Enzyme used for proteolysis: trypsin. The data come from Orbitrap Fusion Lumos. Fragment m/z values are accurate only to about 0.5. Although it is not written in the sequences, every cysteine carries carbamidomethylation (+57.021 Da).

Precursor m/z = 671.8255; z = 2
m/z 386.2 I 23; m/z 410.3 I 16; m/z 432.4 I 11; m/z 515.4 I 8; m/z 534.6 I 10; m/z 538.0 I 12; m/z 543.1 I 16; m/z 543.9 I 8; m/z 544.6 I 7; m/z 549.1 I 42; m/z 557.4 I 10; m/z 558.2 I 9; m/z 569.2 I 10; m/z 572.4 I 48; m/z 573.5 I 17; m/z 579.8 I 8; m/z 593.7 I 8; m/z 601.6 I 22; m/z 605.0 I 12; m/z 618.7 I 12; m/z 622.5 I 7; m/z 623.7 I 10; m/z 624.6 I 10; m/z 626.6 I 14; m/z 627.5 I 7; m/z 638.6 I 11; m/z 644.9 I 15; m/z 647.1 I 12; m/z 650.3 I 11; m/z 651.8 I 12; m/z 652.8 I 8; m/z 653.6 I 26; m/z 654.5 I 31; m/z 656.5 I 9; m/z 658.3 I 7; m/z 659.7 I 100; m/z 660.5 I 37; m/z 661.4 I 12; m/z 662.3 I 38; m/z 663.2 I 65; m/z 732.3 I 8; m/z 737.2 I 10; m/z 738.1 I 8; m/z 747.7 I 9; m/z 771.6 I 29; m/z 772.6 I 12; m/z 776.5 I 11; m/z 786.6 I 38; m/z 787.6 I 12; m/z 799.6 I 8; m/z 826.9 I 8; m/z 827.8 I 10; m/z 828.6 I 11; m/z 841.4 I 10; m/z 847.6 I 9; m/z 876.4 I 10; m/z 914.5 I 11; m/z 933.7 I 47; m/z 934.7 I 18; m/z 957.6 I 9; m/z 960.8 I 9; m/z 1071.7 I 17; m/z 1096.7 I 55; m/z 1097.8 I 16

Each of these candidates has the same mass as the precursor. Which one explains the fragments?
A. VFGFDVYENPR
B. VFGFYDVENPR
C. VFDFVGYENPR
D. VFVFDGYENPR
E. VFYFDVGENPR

It's E: VFYFDVGENPR. Matched b and y ion counts: 8 for A, 8 for B, 8 for C, 8 for D and 14 for E.

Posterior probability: 99%
Peak assignments:
386.2  y3 +NPR
515.4  y4 +E
572.4  y5 +G
786.6  y7 +DV
933.7  y8 +F
1096.7  y9 +Y
549.1  y9 2+
622.5  y10 2+ +F
410.3  b3 +VFY
557.4  b4 +F
771.6  b6 +DV
828.6  b7 +G
957.6  b8 +E
1071.7  b9 +N
654.5  b5-H2O or y6-NH3
663.2  parent-H2O 2+
573.5  y5 isotope
772.6  b6 isotope
787.6  y7 isotope
934.7  y8 isotope
1097.8  y9 isotope